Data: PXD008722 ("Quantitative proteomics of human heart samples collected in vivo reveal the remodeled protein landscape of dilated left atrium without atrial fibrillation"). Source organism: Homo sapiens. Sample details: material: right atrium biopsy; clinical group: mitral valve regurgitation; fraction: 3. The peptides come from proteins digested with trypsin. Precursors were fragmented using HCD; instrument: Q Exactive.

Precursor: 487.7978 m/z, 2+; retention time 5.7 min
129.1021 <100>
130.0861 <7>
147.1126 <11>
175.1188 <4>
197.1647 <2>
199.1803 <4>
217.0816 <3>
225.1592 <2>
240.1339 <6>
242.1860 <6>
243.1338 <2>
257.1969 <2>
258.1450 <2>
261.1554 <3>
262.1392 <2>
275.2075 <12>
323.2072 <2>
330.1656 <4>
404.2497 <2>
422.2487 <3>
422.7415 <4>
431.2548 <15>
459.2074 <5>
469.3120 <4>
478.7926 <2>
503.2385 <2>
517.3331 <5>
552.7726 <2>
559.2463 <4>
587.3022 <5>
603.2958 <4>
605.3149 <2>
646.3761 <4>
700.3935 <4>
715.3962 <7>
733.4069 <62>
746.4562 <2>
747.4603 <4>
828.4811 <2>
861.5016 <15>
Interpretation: IKSELEKK
Confidence: 0.98
PTMs: none
Precursor mass error: +0.3 ppm
Matched intensity: 86%
Bonds covered: 7 of 7
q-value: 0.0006
Protein: Serine/threonine-protein kinase MRCK beta (CDC42BPB, Q9Y5S2)
Position in protein: 686-693
Residues whose order the peaks leave open: none
Identified fragments: 129.1021: y1-H2O; 733.4069: y6; 431.2548: y7 2+; 861.5016: y7; 275.2075: y2; 147.1126: y1; 715.3962: y6-H2O; 130.0861: y1-NH3; 242.1860: b2; 240.1339: internal-EK-H2O; 517.3331: y4; 459.2074: internal-SELE; 330.1656: internal-SEL; 700.3935: b6; 646.3761: y5; 422.7415: y7-NH3 2+; 217.0816: internal-SE; 422.2487: y7-H2O 2+; 257.1969: y2-H2O; 243.1338: internal-EL; 258.1450: internal-EK; 404.2497: y3; 478.7926: p-H2O 2+; 225.1592: b2-NH3; 828.4811: b7